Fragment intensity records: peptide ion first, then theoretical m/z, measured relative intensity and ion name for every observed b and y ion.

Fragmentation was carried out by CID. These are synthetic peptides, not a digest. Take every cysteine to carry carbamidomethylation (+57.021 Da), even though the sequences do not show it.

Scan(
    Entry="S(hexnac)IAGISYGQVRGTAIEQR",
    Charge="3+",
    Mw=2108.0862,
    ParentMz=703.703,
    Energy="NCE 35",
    mz=[273.156,303.178,359.198,432.220,465.759,475.240,515.294,545.304,579.323,607.834,616.341,645.345,668.349,689.365,732.377,732.881,774.410,782.902,789.423,817.934,839.444,853.453,895.441,903.965,909.995,930.512],
    intensity=[1.0,5.0,1.0,2.0,11.0,1.0,10.0,5.0,13.0,26.0,6.0,5.0,6.0,23.0,1.0,51.0,9.0,1.0,9.0,33.0,2.0,100.0,1.0,4.0,2.0,1.0],
    label=["y4 2+","y2","y6 2+","y3","y8 2+","b3","y9 2+","y4","y10 2+","y11 2+","y5","b5","b11 2+","y12 2+","b6","y13 2+","y7","b14 2+","y14 2+","y15 2+","b15 2+","y16 2+","b7","b16 2+","y17 2+","y8"]
)

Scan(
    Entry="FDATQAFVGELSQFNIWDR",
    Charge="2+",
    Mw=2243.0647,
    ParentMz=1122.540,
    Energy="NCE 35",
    mz=[435.187,476.225,563.246,589.309,634.283,703.352,781.352,805.902,850.421,880.420,905.450,937.441,955.973,978.479,991.492,1049.005,1065.511,1066.484,1178.595,1179.568,1266.600,1307.638,1364.659,1394.659,1463.728,1541.727,1610.796,1655.770,1681.833,1768.854,1809.892,1954.933],
    intensity=[2.0,31.0,3.0,10.0,5.0,26.0,7.0,1.0,41.0,29.0,4.0,6.0,6.0,30.0,8.0,15.0,63.0,49.0,27.0,38.0,10.0,12.0,100.0,10.0,32.0,12.0,16.0,5.0,14.0,18.0,2.0,5.0],
    label=["b4","y3","b5","y4","b6","y5","b7","y13 2+","y6","b8","y15 2+","b9","y16 2+","y7","y17 2+","y18 2+","y8","b10","y9","b11","b12","y10","y11","b13","y12","b14","y13","b15","y14","b16","y15","b17"]
)

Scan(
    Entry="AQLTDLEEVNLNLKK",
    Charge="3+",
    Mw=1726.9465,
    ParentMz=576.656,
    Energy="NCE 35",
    mz=[200.103,313.187,600.353,657.867,708.391,764.933],
    intensity=[6.0,2.0,2.0,3.0,26.0,100.0],
    label=["b2","b3","y10 2+","y11 2+","y12 2+","y13 2+"]
)

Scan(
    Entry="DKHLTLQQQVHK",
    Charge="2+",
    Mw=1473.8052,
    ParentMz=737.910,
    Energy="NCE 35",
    mz=[244.129,284.172,381.188,383.240,494.272,511.299,547.819,595.320,596.328,616.349,639.357,664.857,680.396,708.404,767.416,836.462,880.500,964.521,981.548,1092.580,1094.632,1191.648,1231.691,1328.707],
    intensity=[2.0,6.0,2.0,4.0,19.0,5.0,2.0,9.0,4.0,100.0,8.0,49.0,63.0,13.0,15.0,8.0,21.0,11.0,53.0,7.0,30.0,20.0,8.0,3.0],
    label=["b2","y2","b3","y3","b4","y4","y9 2+","b5","b10 2+","y10 2+","y5","b11 2+","y11 2+","b6","y6","b7","y7","b8","y8","b9","y9","b10","y10","b11"]
)

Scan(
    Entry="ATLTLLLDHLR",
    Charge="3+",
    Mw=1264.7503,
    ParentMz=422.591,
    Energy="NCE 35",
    mz=[173.092,327.190,383.732,440.274,490.798,540.289,547.340,597.864],
    intensity=[8.0,2.0,3.0,6.0,18.0,1.0,100.0,7.0],
    label=["b2","y5 2+","y6 2+","y7 2+","y8 2+","y4","y9 2+","y10 2+"]
)

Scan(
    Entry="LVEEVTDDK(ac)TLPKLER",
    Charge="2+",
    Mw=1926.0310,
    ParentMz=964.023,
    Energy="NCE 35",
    mz=[304.162,342.202,417.246,471.245,513.819,545.341,570.313,571.332,628.846,642.393,643.330,671.361,679.370,728.904,755.477,786.388,793.425,856.525,857.947,901.415,907.481,1026.631,1071.521,1141.658,1172.568,1256.684,1285.652,1357.732,1456.801,1585.843,1623.884,1714.886,1752.927],
    intensity=[2.0,2.0,6.0,10.0,1.0,4.0,6.0,4.0,1.0,100.0,14.0,4.0,5.0,9.0,22.0,6.0,12.0,24.0,23.0,9.0,5.0,41.0,6.0,41.0,5.0,26.0,7.0,52.0,9.0,2.0,4.0,2.0,5.0],
    label=["y2","b3","y3","b4","y8 2+","y4","b5","y9 2+","y10 2+","y5","b11 2+","b6","y11 2+","y12 2+","y6","b7","y13 2+","y7","y14 2+","b8","y15 2+","y8","b9","y9","b10","y10","b11","y11","y12","y13","b14","y14","b15"]
)

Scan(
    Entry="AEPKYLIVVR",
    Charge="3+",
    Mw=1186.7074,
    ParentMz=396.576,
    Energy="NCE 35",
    mz=[187.132,201.087,243.674,274.187,351.695,373.256,408.237,457.771,486.340,494.321,702.382],
    intensity=[1.0,12.0,2.0,3.0,3.0,11.0,3.0,2.0,3.0,100.0,3.0],
    label=["y3 2+","b2","y4 2+","y2","b6 2+","y3","b7 2+","b8 2+","y4","y8 2+","b6"]
)

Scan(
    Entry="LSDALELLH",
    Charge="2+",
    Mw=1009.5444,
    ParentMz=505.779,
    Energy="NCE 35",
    mz=[156.077,201.123,269.161,316.150,382.245,387.187,405.721,449.237,500.271,511.287,624.372,629.314,695.409,742.398,810.436,855.482,897.468],
    intensity=[9.1,36.4,9.1,18.2,21.8,36.4,5.5,3.6,1.8,23.6,60.0,12.7,25.5,9.1,100.0,7.3,25.5],
    label=["y1","b2","y2","b3","y3","b4","y7 2+","y8 2+","b5","y4","y5","b6","y6","b7","y7","b8","y8"]
)